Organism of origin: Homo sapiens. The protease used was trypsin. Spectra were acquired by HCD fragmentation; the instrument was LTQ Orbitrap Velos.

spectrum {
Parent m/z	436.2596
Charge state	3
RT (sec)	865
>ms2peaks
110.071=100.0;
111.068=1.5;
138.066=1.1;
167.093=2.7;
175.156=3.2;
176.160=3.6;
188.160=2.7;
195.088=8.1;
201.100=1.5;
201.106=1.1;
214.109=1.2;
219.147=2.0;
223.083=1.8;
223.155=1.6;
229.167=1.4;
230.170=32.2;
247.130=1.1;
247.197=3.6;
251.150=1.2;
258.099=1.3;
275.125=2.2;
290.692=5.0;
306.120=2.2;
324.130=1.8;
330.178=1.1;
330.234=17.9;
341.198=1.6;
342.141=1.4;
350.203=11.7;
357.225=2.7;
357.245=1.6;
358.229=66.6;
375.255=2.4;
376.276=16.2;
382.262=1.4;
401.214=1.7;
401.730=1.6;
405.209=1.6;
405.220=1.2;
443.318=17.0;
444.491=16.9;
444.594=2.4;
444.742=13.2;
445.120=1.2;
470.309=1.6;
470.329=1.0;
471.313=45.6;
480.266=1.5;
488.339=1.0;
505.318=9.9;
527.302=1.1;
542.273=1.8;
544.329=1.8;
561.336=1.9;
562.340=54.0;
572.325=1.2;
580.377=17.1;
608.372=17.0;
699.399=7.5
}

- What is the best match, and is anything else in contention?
  (+229.16)-QLHHGEK(+229.16) (confidence 99%)

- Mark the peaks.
  376.276 is y1 +K(+229.16); 505.318 is y2 +E; 562.340 is y3 +G; 699.399 is y4 +H; 350.203 is y4++; 358.229 is b1 +(+229.16)-Q; 471.313 is b2 +L; 608.372 is b3 +H; 401.730 is b5++ +HG; 544.329 is y3-H2O; 341.198 is y4-H2O++; 330.234 is a1; 443.318 is a2; 580.377 is a3; 167.093 is internal HG-CO; 195.088 is internal HG; 223.155 is internal LH-CO; 247.130 is internal HH-CO; 251.150 is internal LH; 275.125 is internal HH; 306.120 is internal HGE-H2O; 324.130 is internal HGE; 110.071 is Imm-H; 230.170 is tag ion

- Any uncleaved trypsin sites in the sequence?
  None present.

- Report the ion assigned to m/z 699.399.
  The peak at m/z 699.399 belongs to y4, i.e. the last 4 residues (HGEK), charge 1+.